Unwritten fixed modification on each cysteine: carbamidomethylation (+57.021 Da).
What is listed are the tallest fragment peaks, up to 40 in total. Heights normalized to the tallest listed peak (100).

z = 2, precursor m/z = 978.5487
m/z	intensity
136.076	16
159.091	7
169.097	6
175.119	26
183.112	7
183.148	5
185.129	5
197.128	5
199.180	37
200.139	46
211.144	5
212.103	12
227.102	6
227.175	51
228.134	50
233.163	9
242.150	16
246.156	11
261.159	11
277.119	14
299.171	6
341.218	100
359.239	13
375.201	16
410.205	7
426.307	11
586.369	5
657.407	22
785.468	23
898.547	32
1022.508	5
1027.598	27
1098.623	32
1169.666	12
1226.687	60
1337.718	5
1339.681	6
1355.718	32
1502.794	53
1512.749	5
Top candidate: ILNIFEGAAEIQAQVIAR
Probability correct: 0.99
Could also be: none found
Mods: none; Formula: C88H146N24O26; Theoretical neutral mass: 1955.0840 Da; Mass error: -0.6 ppm; Bonds covered: 15 of 17; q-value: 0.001; Order not shown by the fragments: Q14-V15
Explained peaks: b3 = 341.218 | y12 = 1226.687 | y14 = 1502.794 | b2 = 227.175 | internal LN = 228.134 | internal LN-CO = 200.139 | a2 = 199.180 | y8 = 898.547 | y10 = 1098.623 | y13 = 1355.718 | y9 = 1027.598 | y1 = 175.119 | y7 = 785.468 | y6 = 657.407 | internal IQ = 242.150 | internal NIF = 375.201 | internal FE = 277.119 | y3 = 359.239 | y11 = 1169.666 | y2 = 246.156 | internal IF = 261.159 | internal IF-CO = 233.163 | internal AQV = 299.171 | y13-H2O = 1337.718 | internal IA = 185.129 | y5 = 586.369

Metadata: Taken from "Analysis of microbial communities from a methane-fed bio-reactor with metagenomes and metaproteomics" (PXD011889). Recorded for this sample: organism: bioreactor microbial community (Methylocystis, Pseudoxanthomonas, Meiothermus); treatment: methane with selenate as electron acceptor. Digestion: trypsin. Data were collected with HCD fragmentation on Q Exactive Plus.